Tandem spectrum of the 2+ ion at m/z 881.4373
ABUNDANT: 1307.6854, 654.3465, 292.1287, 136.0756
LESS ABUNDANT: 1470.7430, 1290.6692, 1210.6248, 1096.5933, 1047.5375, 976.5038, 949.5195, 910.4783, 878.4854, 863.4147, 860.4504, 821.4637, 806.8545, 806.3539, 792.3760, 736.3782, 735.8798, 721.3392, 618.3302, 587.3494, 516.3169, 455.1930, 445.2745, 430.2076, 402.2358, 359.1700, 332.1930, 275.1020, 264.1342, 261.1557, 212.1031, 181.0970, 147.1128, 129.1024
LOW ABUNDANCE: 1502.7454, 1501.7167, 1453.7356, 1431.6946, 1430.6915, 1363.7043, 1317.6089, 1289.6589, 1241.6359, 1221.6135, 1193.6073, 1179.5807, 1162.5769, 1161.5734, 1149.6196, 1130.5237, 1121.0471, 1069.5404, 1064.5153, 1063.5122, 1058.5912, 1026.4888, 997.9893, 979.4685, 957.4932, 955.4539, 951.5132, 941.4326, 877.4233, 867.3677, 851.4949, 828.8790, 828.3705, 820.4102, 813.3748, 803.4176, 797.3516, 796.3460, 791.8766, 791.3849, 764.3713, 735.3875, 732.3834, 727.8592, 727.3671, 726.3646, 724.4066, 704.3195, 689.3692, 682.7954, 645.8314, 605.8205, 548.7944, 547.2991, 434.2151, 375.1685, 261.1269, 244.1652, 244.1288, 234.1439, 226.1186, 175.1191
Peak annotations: 147.1128 y1 +K | 261.1557 y2 +N | 332.1930 y3 +A | 445.2745 y4 +L | 516.3169 y5 +A | 587.3494 y6 +A | 724.4066 y7 +H | 821.4637 y8 +P | 878.4854 y9 +G | 949.5195 y10 +A | 1096.5933 y11 +F | 548.7944 y11++ | 1210.6248 y12 +N | 605.8205 y12++ | 1307.6854 y13 +P | 654.3465 y13++ | 1470.7430 y14 +Y | 735.8798 y14++ | 292.1287 b2 +YQ | 455.1930 b3 +Y | 1317.6089 b12 | 1430.6915 b13 +L | 1501.7167 b14 +A | 129.1024 y1-H2O | 244.1288 y2-NH3 | 1193.6073 y12-NH3 | 1290.6692 y13-NH3 | 645.8314 y13-NH3++ | 1453.7356 y14-NH3 | 727.3671 y14-NH3++ | 791.3849 y15-NH3++ | 275.1020 b2-NH3 | 867.3677 b7-NH3 | 264.1342 a2 | 212.1031 internal PN | 226.1186 internal AGP | 359.1700 internal PNF | 375.1685 internal YPN | 430.2076 internal PNFA | 136.0756 Imm-Y | 736.3782 y14++ M+1 | 1431.6946 b13 M+1
Top hit: YQYPNFAGPHAALANK (confident)
Elemental formula: C82H116N22O22
Monoisotopic mass: 1760.8635 Da
Bond coverage: 14 of 15
From protein: Eukaryotic translation initiation factor 2A (EIF2A, Q9BY44)
Protein positions: 201-216
Precursor neutral mass: 1760.860 Da

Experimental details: The material is from Homo sapiens. Recorded for this sample: run type: fraction series; strain: Hep3B; material: cells; health: hepatocellular carcinoma; method: Q Exactive, data-dependent LC-MS/MS; fraction: fraction 9. Ion dissociation was performed by HCD.